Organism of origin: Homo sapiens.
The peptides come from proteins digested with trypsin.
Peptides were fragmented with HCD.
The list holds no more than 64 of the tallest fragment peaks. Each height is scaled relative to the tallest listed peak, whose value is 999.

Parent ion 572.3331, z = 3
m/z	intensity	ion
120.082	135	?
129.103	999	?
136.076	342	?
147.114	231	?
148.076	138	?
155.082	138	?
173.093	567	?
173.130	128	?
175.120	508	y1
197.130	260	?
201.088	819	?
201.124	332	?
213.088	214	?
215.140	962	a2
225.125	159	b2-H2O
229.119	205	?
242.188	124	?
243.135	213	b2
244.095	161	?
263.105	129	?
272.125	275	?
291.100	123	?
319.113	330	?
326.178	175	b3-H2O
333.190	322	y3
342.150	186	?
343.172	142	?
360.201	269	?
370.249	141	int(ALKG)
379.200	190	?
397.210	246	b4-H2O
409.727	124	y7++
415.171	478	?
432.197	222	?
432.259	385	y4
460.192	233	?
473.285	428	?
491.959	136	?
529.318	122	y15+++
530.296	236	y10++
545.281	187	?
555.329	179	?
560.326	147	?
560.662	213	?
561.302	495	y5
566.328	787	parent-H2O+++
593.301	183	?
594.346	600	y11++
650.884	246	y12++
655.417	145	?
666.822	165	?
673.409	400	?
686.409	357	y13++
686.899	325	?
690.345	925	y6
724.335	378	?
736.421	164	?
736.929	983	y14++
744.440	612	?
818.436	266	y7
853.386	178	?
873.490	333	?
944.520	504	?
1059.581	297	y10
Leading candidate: ELTALKGALKEEVASR (99%)
Modifications: none
Molecular formula: C74H131N21O25
Error: +8.7 ppm
Backbone bonds with an ion: 12 of 15
Protein: Cingulin (CGN, Q9P2M7)
Location: 496-511
Protein's organism: Homo sapiens
Order not shown by the fragments: G7-L9, A14-S15